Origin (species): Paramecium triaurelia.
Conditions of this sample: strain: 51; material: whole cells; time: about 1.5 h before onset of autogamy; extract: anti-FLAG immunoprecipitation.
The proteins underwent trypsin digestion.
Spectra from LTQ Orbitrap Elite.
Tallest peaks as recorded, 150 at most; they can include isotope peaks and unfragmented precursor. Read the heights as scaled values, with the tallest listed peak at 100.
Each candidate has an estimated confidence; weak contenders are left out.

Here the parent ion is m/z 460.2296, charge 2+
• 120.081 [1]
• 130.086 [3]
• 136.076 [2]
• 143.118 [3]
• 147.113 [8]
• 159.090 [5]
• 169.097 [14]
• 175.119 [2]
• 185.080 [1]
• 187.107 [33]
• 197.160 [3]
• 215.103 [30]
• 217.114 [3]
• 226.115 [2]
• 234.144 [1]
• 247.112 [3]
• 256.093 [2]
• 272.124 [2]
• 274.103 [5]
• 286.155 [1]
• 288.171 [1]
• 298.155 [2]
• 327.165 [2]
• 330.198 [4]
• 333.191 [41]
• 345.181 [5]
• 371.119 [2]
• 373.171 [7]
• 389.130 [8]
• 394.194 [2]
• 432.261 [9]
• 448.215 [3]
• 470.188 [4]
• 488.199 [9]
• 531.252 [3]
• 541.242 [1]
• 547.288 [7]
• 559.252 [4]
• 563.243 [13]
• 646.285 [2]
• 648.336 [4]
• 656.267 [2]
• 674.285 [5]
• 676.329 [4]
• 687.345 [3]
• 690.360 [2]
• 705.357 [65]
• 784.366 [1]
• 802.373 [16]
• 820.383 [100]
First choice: VDGTDVWK [0.99]
Chemical formula: C41H62N10O14
Calculated monoisotopic mass: 918.4447 Da
Precursor mass error: -0.1 ppm
Bonds covered: 7 of 7
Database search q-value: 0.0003
Order not shown by the fragments: none
Annotated peaks:
* 130.086 = y1-NH3
* 147.113 = y1
* 159.090 = imm W
* 187.107 = a2
* 215.103 = b2
* 256.093 = int(DGT-H2O)
* 272.124 = b3
* 274.103 = int(DGT)
* 286.155 = int(VW)
* 333.191 = y2
* 373.171 = b4
* 389.130 = int(DGTD)
* 432.261 = y3
* 470.188 = b5-H2O
* 488.199 = b5
* 547.288 = y4
* 648.336 = y5
* 687.345 = y6-H2O
* 705.357 = y6
* 802.373 = y7-H2O
* 820.383 = y7